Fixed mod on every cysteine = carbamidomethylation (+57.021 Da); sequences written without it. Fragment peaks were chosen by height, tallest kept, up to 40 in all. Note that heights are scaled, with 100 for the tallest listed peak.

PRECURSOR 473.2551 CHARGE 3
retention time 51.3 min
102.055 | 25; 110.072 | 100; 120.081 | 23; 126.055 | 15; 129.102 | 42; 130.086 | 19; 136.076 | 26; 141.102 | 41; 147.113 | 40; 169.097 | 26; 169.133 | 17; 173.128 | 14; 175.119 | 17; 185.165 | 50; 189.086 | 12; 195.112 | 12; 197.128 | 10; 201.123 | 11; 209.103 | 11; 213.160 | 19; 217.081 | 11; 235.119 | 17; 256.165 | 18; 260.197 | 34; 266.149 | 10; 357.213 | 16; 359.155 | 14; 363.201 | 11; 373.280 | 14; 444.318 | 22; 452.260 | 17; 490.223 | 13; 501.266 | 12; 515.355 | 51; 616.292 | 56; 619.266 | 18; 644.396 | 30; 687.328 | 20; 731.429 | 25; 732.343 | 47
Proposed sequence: KEVSGDASEAALLK
Conf.: 0.99
Monoisotopic mass: 1416.7460 Da; Error: -1.8 ppm; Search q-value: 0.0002; Measured neutral mass: 1416.743 Da; Order taken from the database: K1-V3, S4-G5
Assignments:
102.055	imm E
129.102	y(1)-H2O
130.086	y(1)-NH3
147.113	y(1)
256.165	internal AAL
260.197	y(2)
357.213	b(3)
359.155	internal VSGD
373.280	y(3)
444.318	y(4)
501.266	b(5)
515.355	y(5)
616.292	b(6)
644.396	y(6)
687.328	b(7)
731.429	y(7)

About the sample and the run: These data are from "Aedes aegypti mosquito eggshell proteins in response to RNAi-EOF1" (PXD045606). The sample derives from Aedes aegypti aegypti. The sample: material: eggshell from mature ovarian follicles; extract: 6 M guanidine hydrochloride extraction, gel band; time: 4 days after blood meal. Enzyme used for proteolysis: trypsin. Source instrument: Q Exactive Plus.